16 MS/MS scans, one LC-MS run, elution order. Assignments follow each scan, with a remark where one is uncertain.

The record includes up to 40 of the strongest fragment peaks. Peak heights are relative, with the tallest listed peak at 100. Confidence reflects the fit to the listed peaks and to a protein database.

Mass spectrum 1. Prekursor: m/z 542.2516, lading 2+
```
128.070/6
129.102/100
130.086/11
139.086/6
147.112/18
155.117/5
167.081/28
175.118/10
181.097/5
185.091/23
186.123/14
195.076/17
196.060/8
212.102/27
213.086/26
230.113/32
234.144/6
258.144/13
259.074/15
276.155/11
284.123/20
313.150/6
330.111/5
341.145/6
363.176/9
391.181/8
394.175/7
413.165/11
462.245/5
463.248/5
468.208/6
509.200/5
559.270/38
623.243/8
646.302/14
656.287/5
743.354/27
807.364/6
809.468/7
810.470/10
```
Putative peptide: (+26.02)-EGQPSPADEK
Est. probability: 85%
Matched peaks: 129.10 y1-H2O | 559.27 y5 | 743.35 y7 | 213.09 b2 | 185.09 a2 | 284.12 internal PAD | 147.11 y1 | 195.08 b2-H2O | 646.30 y6 | 258.14 y2-H2O | 130.09 y1-NH3 | 276.16 y2 | 413.17 internal PADE | 363.18 y7-H2O^2 | 391.18 y3 | 341.15 b3 | 128.07 a1 | 468.21 internal PSPAD | 313.15 a3

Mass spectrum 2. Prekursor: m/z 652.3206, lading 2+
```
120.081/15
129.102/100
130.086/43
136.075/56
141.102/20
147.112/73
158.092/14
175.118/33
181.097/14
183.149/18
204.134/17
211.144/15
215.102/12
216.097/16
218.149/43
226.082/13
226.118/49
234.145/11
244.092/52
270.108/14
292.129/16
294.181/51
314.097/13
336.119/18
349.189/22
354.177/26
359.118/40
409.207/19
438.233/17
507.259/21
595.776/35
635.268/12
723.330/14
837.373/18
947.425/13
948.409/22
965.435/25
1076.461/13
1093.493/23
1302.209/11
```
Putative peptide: IPQQNSESAMAK
Est. probability: 99%
Matched peaks: 129.10 y1-H2O | 147.11 y1 | 130.09 y1-NH3 | 218.15 y2 | 595.78 y11^2 | 354.18 internal PQQ | 965.44 y9 | 1093.49 y10 | 349.19 y3 | 948.41 y9-NH3 | 507.26 y5 | 183.15 a2 | 837.37 y8 | 211.14 b2 | 723.33 y7 | 947.43 y9-H2O | 1076.46 y10-NH3

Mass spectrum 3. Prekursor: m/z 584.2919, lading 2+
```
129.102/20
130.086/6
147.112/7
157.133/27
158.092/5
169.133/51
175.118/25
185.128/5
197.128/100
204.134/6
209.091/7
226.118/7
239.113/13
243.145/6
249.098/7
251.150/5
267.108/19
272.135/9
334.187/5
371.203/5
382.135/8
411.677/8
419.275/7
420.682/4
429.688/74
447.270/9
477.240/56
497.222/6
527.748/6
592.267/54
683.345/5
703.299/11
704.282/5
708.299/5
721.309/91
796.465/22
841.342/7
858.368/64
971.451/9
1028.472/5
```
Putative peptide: (+26.02)-LGIHEDSTNR
Est. probability: 90%
Matched peaks: 197.13 b2 | 721.31 y6 | 429.69 y7^2 | 858.37 y7 | 477.24 y4 | 592.27 y5 | 169.13 a2 | 175.12 y1 | 267.11 internal HE | 239.11 internal HE-CO | 703.30 y6-H2O | 447.27 b4 | 971.45 y8 | 272.14 y2-NH3 | 382.14 internal HED | 419.28 a4 | 249.10 internal HE-H2O | 841.34 y7-NH3 | 704.28 y6-NH3 | 158.09 y1-NH3 | 1028.47 y9 | 251.15 internal IH | 420.68 y7-H2O^2

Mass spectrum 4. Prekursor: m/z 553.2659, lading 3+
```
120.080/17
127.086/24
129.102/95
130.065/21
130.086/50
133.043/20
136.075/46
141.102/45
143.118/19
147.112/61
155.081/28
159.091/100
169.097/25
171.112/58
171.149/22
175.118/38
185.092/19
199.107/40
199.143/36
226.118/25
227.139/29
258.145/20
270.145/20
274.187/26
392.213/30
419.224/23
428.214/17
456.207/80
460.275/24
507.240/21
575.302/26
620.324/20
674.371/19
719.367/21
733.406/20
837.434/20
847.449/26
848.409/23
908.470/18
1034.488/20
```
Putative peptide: (+26.02)-LSDNPAWEGDKGNTK
Est. probability: 90%
Matched peaks: 159.09 imm(W) | 129.10 y1-H2O | 456.21 b4 | 147.11 y1 | 130.09 y1-NH3 | 199.14 a2 | 227.14 b2 | 848.41 y8 | 419.22 y4 | 719.37 y7 | 1034.49 y9 | 428.21 a4

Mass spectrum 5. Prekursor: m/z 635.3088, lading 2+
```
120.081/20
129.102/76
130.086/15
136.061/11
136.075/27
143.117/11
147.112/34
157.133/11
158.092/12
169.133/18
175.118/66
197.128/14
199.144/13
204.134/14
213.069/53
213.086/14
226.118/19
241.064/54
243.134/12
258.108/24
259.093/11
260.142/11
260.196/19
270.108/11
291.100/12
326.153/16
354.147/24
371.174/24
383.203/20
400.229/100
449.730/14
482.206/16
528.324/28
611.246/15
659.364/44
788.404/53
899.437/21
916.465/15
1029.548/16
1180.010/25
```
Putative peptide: C(+39.99)PLQEMKPQR
Est. probability: 75%
Matched peaks: 400.23 y3 | 175.12 y1 | 241.06 b2 | 788.40 y6 | 213.07 a2 | 659.36 y5 | 528.32 y4 | 354.15 b3 | 258.11 internal QE | 899.44 y7-NH3 | 383.20 y3-NH3 | 226.12 internal PQ | 326.15 a3 | 1029.55 y8 | 482.21 b4 | 611.25 b5 | 916.47 y7 | 449.73 y7-H2O^2 | 158.09 y1-NH3 | 260.14 internal MK

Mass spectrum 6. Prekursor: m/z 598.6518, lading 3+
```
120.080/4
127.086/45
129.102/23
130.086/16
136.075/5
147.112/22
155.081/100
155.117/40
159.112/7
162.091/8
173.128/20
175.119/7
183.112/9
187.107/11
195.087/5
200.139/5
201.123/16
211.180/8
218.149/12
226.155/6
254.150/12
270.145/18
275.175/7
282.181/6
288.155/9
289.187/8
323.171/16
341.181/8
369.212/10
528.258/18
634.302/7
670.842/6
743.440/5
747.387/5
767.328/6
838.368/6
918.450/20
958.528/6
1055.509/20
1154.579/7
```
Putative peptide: (+26.02)-AGVSISVVHGNLSEEAAK
Est. probability: 90%
Matched peaks: 155.08 b2 | 127.09 a2 | 129.10 y1-H2O | 147.11 y1 | 918.45 y9 | 1055.51 y10 | 528.26 y10^2 | 270.15 internal SIS-H2O | 201.12 y2-NH3 | 323.17 b4-H2O | 130.09 y1-NH3 | 254.15 b3 | 218.15 y2 | 187.11 internal VS | 288.16 internal SIS | 289.19 y3 | 341.18 b4 | 159.11 internal VS-CO | 1154.58 y11 | 634.30 y6 | 226.16 a3 | 670.84 y13^2 | 200.14 y2-H2O | 195.09 internal HG | 747.39 y7

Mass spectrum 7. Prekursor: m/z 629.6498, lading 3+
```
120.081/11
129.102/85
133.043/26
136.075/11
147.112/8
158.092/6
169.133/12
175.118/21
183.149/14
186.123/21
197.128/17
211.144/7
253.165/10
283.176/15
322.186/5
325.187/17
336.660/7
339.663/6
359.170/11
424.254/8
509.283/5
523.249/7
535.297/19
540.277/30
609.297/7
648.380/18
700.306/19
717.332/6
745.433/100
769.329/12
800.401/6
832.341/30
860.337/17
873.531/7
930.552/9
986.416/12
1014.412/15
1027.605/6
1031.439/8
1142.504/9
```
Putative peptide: (+26.02)-IREDC(+57.02)C(+57.02)PGKPLNVFR
Est. probability: 75%
Matched peaks: 745.43 y6 | 832.34 a6 | 540.28 b4 | 133.04 imm(C(cam)) | 186.12 internal GK | 175.12 y1 | 700.31 b5 | 535.30 y4 | 648.38 y5 | 860.34 b6 | 325.19 internal PLN | 283.18 internal PGK | 1014.41 b8 | 183.15 internal PL-CO | 986.42 a8 | 120.08 imm(F) | 930.55 y8 | 1142.50 b9 | 424.25 internal PLNV | 211.14 internal PL | 523.25 b4-NH3 | 873.53 y7 | 1027.61 y9 | 158.09 y1-NH3 | 322.19 y2

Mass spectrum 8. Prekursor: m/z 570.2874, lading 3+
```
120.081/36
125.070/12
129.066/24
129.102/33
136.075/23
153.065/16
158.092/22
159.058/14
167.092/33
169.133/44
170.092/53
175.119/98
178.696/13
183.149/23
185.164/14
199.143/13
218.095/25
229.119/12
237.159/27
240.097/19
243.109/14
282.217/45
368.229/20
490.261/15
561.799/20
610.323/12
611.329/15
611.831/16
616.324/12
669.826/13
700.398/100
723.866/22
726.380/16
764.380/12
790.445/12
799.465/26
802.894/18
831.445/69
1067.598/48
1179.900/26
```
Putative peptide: NMQNVEH(+57.02)VPLSLDR
Est. probability: 35%
Matched peaks: 700.40 y6 | 175.12 y1 | 799.47 y7 | 218.10 a2 | 158.09 y1-NH3 | 723.87 y12-NH3^2 | 561.80 y9^2 | 611.83 y10^2+i | 611.33 y10^2 | 490.26 y4

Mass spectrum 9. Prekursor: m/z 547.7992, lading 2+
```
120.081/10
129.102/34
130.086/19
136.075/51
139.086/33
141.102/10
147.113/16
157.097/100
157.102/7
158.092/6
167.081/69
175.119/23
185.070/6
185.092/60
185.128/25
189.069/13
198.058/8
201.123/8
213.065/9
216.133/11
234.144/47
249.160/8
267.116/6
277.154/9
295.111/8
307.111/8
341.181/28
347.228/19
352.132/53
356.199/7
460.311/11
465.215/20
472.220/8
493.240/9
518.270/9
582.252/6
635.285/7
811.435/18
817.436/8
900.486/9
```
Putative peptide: (+26.02)-ASVGMYLISK
Est. probability: 90%
Matched peaks: 157.10 a2 | 167.08 b2-H2O | 185.09 b2 | 352.13 internal GMY | 136.08 imm(Y) | 234.14 y2 | 129.10 y1-H2O | 341.18 b4 | 465.22 internal GMYL | 130.09 y1-NH3 | 347.23 y3 | 811.44 y7 | 147.11 y1 | 189.07 internal GM | 460.31 y4 | 216.13 y2-H2O | 277.15 internal YL | 472.22 b5 | 249.16 internal YL-CO | 295.11 internal MY | 201.12 internal IS | 635.29 b6 | 267.12 internal MY-CO

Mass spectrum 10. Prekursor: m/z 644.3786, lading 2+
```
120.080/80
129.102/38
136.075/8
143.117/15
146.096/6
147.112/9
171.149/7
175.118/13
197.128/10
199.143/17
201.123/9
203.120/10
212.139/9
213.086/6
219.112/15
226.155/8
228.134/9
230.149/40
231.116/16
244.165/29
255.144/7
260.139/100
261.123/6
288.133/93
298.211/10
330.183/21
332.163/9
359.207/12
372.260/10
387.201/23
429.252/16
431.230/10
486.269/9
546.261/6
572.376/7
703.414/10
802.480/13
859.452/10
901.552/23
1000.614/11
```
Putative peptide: (+26.02)-NFVVVMVTKPK
Est. probability: 80%
Matched peaks: 260.14 a2 | 288.13 b2 | 120.08 imm(F) | 230.15 internal TK | 129.10 y1-H2O | 244.17 y2 | 901.55 y8 | 387.20 b3 | 330.18 internal VVM | 199.14 internal VV | 231.12 internal VM | 429.25 internal VVVM | 802.48 y7 | 359.21 a3 | 1000.61 y9 | 431.23 internal VMVT | 203.12 internal VM-CO | 703.41 y6 | 298.21 internal VVV | 372.26 y3 | 201.12 internal VT | 147.11 y1 | 332.16 internal MVT | 212.14 internal TK-H2O | 486.27 b4 | 226.16 y2-H2O | 171.15 internal VV-CO | 572.38 y5

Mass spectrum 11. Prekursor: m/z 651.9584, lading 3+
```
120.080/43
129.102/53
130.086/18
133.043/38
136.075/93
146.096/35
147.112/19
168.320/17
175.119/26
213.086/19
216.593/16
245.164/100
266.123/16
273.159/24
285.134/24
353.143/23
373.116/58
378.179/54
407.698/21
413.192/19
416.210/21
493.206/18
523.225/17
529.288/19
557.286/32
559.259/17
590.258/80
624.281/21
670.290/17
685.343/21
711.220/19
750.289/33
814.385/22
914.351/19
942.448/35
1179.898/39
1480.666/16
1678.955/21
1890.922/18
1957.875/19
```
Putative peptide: (+26.02)-FVFHQEQVYC(+57.02)PDC(+57.02)AK
Est. probability: 90%
Matched peaks: 245.16 a2 | 136.08 imm(Y) | 590.26 y5 | 373.12 internal C(+57.02)PD | 378.18 y3 | 129.10 y1-H2O | 120.08 imm(F) | 133.04 imm(C(cam)) | 146.10 a1 | 942.45 b7 | 750.29 y6 | 557.29 b4 | 273.16 b2 | 285.13 internal FH | 814.39 b6 | 685.34 b5 | 407.70 b6^2 | 529.29 a4 | 413.19 internal FHQ | 147.11 y1 | 213.09 internal PD | 493.21 y4 | 130.09 y1-NH3 | 523.23 internal HQEQ | 266.12 internal HQ

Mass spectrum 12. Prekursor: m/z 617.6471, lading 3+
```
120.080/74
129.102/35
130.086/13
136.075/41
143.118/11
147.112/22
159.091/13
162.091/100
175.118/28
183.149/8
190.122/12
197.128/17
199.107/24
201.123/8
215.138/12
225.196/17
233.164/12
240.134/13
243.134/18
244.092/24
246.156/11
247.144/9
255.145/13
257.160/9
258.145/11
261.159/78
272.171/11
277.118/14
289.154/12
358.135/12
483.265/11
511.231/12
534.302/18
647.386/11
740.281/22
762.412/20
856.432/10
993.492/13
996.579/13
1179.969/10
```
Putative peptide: (+26.02)-VYNENLVHMIEHAQK
Est. probability: 40%
Matched peaks: 261.16 a2 | 136.08 imm(Y) | 129.10 y1-H2O | 147.11 y1 | 993.49 y8 | 130.09 y1-NH3 | 358.14 internal NEN | 511.23 internal HMIE | 289.15 b2 | 258.15 y2-NH3 | 483.27 y4 | 856.43 y7 | 257.16 y2-H2O

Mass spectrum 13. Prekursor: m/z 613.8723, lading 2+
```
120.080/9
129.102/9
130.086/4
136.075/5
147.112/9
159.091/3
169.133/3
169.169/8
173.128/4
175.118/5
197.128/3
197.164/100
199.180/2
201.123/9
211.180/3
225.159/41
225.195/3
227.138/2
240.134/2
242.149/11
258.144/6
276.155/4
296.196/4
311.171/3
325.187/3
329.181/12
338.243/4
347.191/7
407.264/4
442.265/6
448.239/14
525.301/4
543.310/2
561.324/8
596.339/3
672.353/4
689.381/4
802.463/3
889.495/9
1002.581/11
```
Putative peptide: (+26.02)-VVISLQLTAEK
Est. probability: 85%
Matched peaks: 197.16 a2 | 225.16 b2 | 448.24 y4 | 329.18 y3-H2O | 1002.58 y9 | 242.15 internal LQ | 147.11 y1 | 129.10 y1-H2O | 201.12 internal IS | 889.50 y8 | 561.32 y5 | 347.19 y3 | 258.14 y2-H2O | 442.27 internal ISLQ | 276.16 y2 | 130.09 y1-NH3 | 672.35 y6-NH3 | 689.38 y6 | 407.26 b4-H2O | 338.24 b3 | 173.13 internal IS-CO | 802.46 y7 | 543.31 y5-H2O

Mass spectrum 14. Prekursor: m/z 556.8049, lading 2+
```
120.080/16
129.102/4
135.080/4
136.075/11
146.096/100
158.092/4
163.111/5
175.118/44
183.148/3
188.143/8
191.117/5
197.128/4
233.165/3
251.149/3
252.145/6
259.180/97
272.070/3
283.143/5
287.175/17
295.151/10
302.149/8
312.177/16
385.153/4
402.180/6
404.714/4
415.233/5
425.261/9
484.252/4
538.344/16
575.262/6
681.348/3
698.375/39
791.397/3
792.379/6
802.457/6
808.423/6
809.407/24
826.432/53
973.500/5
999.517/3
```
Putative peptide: (+26.02)-LFQC(+57.02)LLHR
Est. probability: 85%
Matched peaks: 259.18 a2 | 826.43 y6 | 175.12 y1 | 698.38 y5 | 809.41 y6-NH3 | 287.18 b2 | 538.34 y4 | 120.08 imm(F) | 312.18 y2 | 295.15 y2-NH3 | 425.26 y3 | 575.26 b4 | 402.18 internal QC(+57.02)L | 973.50 y7 | 415.23 b3 | 158.09 y1-NH3 | 681.35 y5-NH3 | 251.15 internal LH

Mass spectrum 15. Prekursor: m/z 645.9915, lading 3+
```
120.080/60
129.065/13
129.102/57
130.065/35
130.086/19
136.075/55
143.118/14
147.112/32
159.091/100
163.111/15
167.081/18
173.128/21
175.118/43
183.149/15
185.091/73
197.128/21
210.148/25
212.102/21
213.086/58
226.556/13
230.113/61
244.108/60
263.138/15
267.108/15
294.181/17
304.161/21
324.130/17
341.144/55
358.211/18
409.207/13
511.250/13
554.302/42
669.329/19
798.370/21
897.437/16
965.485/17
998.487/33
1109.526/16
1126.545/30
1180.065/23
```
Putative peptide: (+26.02)-DAQIGWIQTVEDLHER
Est. probability: 90%
Matched peaks: 159.09 imm(W) | 185.09 a2 | 230.11 internal QT | 244.11 internal GW | 213.09 b2 | 341.14 b3 | 175.12 y1 | 554.30 y4 | 998.49 y8 | 1126.55 y9 | 304.16 y2 | 798.37 y6 | 212.10 internal QT-H2O | 669.33 y5 | 1109.53 y9-NH3 | 897.44 y7 | 267.11 internal HE | 511.25 b5

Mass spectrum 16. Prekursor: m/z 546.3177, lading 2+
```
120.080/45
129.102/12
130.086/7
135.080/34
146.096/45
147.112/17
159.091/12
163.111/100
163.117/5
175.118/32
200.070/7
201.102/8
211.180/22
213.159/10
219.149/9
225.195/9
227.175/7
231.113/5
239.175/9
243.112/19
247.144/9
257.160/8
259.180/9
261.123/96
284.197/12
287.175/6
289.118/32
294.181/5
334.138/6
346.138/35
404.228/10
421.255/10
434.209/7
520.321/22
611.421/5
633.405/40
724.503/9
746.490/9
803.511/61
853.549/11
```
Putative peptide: (+26.02)-DFGLLVFVR
Est. probability: 85%
Matched peaks: 261.12 a2 | 803.51 y7 | 120.08 imm(F) | 633.41 y5 | 346.14 b3 | 289.12 b2 | 175.12 y1 | 520.32 y4 | 284.20 internal GLL | 213.16 internal LV | 421.26 y3 | 404.23 y3-NH3 | 746.49 y6 | 219.15 internal VF-CO | 247.14 internal VF | 257.16 y2-NH3 | 227.18 internal LL

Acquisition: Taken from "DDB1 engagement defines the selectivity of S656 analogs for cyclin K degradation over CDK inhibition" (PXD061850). The sample comes from Homo sapiens. The study characterises S656, a molecular glue degrader that drives CRL4-dependent degradation of cyclin K, found in a phenotypic screen of primary acute myeloid leukemia specimens. Whole-proteome mass spectrometry compared OCI-AML5 cells treated for 5 hours with 8 µM S656 or DMSO vehicle in biological triplicate. Sample details: strain: OCI-AML5; material: cells. The protein sample was treated with trypsin for digestion. For these measurements the instrument was Q Exactive HF and fragmentation was done by HCD.